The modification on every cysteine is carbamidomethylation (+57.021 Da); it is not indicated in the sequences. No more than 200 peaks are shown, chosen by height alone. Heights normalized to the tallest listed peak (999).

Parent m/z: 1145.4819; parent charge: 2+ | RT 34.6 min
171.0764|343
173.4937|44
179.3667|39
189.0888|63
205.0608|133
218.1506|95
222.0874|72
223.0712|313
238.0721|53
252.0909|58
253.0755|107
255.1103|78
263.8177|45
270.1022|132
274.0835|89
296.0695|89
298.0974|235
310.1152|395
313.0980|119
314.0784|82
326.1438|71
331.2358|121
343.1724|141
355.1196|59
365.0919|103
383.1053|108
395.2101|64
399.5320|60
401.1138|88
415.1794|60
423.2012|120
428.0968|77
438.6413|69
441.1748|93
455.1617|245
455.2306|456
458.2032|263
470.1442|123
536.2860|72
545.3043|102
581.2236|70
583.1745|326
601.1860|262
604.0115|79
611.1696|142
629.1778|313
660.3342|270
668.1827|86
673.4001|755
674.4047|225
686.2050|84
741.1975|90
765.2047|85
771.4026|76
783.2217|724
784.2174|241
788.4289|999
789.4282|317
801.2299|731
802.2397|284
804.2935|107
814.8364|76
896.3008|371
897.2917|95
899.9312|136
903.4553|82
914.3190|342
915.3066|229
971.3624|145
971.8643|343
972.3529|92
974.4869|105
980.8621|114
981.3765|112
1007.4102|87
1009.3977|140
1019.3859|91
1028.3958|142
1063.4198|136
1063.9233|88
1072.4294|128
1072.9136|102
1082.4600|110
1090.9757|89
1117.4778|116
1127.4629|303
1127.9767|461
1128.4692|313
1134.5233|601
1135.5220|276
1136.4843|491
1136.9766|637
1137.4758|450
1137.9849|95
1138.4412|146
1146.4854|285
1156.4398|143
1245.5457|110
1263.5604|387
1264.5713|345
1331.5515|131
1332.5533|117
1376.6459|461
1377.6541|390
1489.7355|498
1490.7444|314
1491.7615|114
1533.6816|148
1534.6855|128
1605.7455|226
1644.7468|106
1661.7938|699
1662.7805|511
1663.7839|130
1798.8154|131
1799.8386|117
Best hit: (+42.01)-ECCHGDLLECADDRADLAK
Assignment confidence: 0.99
Modified residues: acetylation on the N-terminus
Theoretical neutral mass: 2288.9460 Da
Intensity explained: 62%
Cleavages seen: 14 of 18
Protein: Albumin (ALB, P02768)
Protein's organism: Homo sapiens
Annotated peaks: 218.1506 y2+ +AK, 331.2358 y3+ +L, 673.4001 y6+ +RAD, 788.4289 y7+ +D, 903.4553 y8+ +D, 974.4869 y9+ +A, 1134.5233 y10+ +C, 1263.5604 y11+ +E, 1376.6459 y12+ +L, 1489.7355 y13+ +L, 1661.7938 y15+ +GD, 899.9312 y16++ +H, 629.1778 b4+, 686.2050 b5+ +G, 801.2299 b6+ +D, 914.3190 b7+ +L, 1156.4398 b9+ +LE, 1072.4294 b18++, 771.4026 y7-NH3+, 1245.5457 y11-H2O+, 1644.7468 y15-NH3+, 314.0784 b2-H2O+, 611.1696 b4-H2O+, 783.2217 b6-H2O+, 896.3008 b7-H2O+, 1009.3977 b8-H2O+, 1138.4412 b9-H2O+, 971.3624 b16-H2O++, 971.8643 b16-NH3++, 1028.3958 b17-NH3++, 1063.4198 b18-H2O++, 601.1860 a4+, 1136.4843 prec-H2O++, 270.1022 internal CH-CO, 298.0974 internal CH, 310.1152 internal HGD, 343.1724 internal DRA, 355.1196 internal CHG, 423.2012 internal HGDL, 458.2032 internal ADDR, 470.1442 internal CHGD, 674.4047 y6+ isotope, 789.4282 y7+ isotope, 802.2397 b6+ isotope, 1063.9233 b18-H2O++ isotope, 1135.5220 y10+ isotope, 1136.9766 prec-H2O++ isotope, 1137.4758 prec-H2O++ 2nd isotope, 1137.9849 prec-H2O++ 3rd isotope, 1264.5713 y11+ isotope, 1377.6541 y12+ isotope, 1490.7444 y13+ isotope

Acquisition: The sample was prepared from Homo sapiens. Sample conditions: health: Merkel cell carcinoma; material: extracellular vesicles (exosomes) from cell culture; strain: MCC26. The fragmentation method was HCD.